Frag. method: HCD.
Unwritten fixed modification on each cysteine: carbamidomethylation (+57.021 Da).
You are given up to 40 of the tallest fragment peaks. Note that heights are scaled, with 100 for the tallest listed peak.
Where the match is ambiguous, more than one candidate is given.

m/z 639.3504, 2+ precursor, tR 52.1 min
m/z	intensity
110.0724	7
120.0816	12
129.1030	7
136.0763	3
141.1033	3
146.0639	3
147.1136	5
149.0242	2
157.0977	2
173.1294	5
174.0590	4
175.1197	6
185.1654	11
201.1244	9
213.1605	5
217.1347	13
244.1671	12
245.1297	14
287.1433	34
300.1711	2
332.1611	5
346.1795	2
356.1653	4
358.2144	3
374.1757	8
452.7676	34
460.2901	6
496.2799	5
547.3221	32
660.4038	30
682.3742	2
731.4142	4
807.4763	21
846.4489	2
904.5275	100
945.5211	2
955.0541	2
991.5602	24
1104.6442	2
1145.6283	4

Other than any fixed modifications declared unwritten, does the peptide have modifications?
Yes, the peptide is modified: acetylation on the N-terminus.

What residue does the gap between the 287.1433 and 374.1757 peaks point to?
The step is 87.0324; serine (S) has residue mass 87.0320 and matches it.

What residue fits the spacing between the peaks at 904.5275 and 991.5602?
With a residue mass of 87.0320, serine (S) matches the gap of 87.0327.

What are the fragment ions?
[(175.1197, "y1 +R"), (460.2901, "y4 +SVV"), (547.3221, "y5 +S"), (660.4038, "y6 +I"), (807.4763, "y7 +F"), (904.5275, "y8 +P"), (452.7676, "y8++"), (991.5602, "y9 +S"), (496.2799, "y9++"), (1104.6442, "y10 +L"), (174.0590, "b1 +(+42.01)-M"), (287.1433, "b2 +L"), (374.1757, "b3 +S"), (356.1653, "b3-H2O"), (146.0639, "a1"), (346.1795, "a3"), (173.1294, "internal LS-CO"), (201.1244, "internal LS"), (217.1347, "internal PF-CO"), (245.1297, "internal PF"), (332.1611, "internal SPF"), (358.2144, "internal PFI"), (120.0816, "F immonium")]

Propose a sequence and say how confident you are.
- (+42.01)-MLSPFISSVVR 0.99

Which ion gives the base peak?
You are looking at y8 at m/z 904.5275, which corresponds to the last 8 residues (PFISSVVR), charge 1+.